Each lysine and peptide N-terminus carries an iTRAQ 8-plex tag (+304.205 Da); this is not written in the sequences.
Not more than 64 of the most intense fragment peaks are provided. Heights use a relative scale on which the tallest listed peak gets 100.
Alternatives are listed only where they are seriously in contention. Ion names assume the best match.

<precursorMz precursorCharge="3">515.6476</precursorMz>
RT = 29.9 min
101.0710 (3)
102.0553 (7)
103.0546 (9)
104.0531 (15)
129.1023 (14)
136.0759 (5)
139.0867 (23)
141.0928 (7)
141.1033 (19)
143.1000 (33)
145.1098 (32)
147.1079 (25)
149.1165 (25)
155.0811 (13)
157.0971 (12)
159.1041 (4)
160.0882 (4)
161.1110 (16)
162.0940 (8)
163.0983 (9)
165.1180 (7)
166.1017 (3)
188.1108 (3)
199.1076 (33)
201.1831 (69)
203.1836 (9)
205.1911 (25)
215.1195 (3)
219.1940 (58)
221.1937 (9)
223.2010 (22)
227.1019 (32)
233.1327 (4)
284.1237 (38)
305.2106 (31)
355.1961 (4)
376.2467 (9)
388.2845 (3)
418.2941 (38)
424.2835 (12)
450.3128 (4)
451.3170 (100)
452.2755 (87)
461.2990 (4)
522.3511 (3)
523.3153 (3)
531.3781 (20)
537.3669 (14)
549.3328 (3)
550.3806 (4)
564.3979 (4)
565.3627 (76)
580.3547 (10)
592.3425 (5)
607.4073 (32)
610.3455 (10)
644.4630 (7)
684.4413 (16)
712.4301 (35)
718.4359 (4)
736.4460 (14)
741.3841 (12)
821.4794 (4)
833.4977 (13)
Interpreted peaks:
- y1, 451.3170
- y2, 550.3806
- y3, 607.4073
- y4, 736.4460
- y5, 833.4977
- b1, 452.2755
- b2, 565.3627
- b3, 712.4301
- y4-H2O, 718.4359
- a1, 424.2835
- a2, 537.3669
- a3, 684.4413
- internal PEG, 284.1237
- imm E, 102.0553
- whole tag, 305.2106
Best hit: FLFPEGVK
ID confidence: 99%
Lower-ranked matches: n/a
Explained intensity: 41%
Backbone bonds with an ion: 7 of 7
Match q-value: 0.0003
Organism: Acanthochromis polyacanthus
Measured neutral mass: 1543.921 Da
Order taken from the database: none

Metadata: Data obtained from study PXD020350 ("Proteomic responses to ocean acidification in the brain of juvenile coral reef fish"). organism=Acanthochromis polyacanthus. The sample: material: whole brain; time: juvenile, 5 weeks old; extract: protein, tryptic peptides, SCX fractionated; mixed channels: control and elevated CO2 (short-term, long-term, inter-generational) for sensitive and tolerant parental phenotypes. Digestion enzyme: trypsin. Acquired on Q Exactive HF.